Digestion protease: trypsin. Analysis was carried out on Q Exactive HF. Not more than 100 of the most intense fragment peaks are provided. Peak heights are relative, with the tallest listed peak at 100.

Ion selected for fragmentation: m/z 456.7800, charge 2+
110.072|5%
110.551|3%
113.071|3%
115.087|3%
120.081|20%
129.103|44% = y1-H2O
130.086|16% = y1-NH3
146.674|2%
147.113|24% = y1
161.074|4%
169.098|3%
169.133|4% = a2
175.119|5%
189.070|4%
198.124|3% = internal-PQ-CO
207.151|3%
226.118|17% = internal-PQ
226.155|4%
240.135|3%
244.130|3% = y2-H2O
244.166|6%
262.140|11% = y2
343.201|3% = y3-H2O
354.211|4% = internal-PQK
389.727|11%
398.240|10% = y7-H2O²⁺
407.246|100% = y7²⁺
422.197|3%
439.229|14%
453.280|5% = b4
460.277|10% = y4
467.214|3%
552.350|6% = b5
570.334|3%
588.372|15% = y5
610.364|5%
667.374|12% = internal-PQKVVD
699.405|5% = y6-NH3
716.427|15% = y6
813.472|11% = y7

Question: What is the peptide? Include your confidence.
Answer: VPQKVVDK - high

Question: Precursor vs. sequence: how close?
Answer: That is an error of +1.6 ppm, since the calculated m/z is 456.7793.

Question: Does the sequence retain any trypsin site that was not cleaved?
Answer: 1 missed, following K4.

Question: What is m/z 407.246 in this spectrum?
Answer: m/z 407.246: y7²⁺, the last 7 residues (PQKVVDK), charge 2+.

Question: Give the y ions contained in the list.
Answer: y1, y2, y4, y5, y6 and y7.